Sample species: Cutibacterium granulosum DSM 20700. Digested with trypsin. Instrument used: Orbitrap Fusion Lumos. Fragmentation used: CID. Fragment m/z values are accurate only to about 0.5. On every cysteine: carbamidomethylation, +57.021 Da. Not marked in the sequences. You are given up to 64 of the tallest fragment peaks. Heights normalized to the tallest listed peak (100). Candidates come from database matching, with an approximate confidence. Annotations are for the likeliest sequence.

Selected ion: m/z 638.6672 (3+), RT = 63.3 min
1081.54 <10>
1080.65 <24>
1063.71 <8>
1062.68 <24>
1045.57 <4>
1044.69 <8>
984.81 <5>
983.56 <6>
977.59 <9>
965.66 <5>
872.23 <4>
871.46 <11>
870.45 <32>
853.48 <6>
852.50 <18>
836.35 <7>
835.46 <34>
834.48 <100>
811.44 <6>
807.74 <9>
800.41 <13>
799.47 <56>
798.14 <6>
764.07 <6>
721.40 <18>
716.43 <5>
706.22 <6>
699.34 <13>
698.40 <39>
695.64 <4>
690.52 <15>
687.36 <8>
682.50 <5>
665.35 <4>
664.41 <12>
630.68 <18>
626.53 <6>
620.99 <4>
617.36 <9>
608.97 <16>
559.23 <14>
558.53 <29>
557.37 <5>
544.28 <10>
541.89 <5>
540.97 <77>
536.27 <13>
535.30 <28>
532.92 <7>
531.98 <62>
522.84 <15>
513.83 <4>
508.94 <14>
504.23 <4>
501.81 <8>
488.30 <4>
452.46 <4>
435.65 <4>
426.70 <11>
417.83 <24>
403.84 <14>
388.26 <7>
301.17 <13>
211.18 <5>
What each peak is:
| m/z | ion |
|---|---|
| 301.17 | y3 |
| 388.26 | y4 |
| 535.30 | y5 |
| 698.40 | y6 |
| 799.47 | y7 |
| 870.45 | y8 |
| 983.56 | y9 |
| 1080.65 | y10 |
| 540.97 | y10^2 |
| 504.23 | b4 |
| 664.41 | b5 |
| 721.40 | b6 |
| 834.48 | b7 |
| 417.83 | b7^2 |
| 1044.69 | b9 |
| 522.84 | b9^2 |
| 558.53 | b10^2 |
| 608.97 | b11^2 |
| 690.52 | b12^2 |
| 764.07 | b13^2 |
| 807.74 | b14^2 |
| 852.50 | y8-18 |
| 531.98 | y10-18^2 |
| 513.83 | b9-18^2 |
| 536.27 | y5 isotope |
| 665.35 | b5 isotope |
| 699.34 | y6 isotope |
| 800.41 | y7 isotope |
| 835.46 | b7 isotope |
| 871.46 | y8 isotope |
| 1045.57 | b9 isotope |
| 1081.54 | y10 isotope |
Match: FKDICGLPLATYFSGPK - 0.99
Elemental formula: C90H136N20O24S
Mass error: +2.1 ppm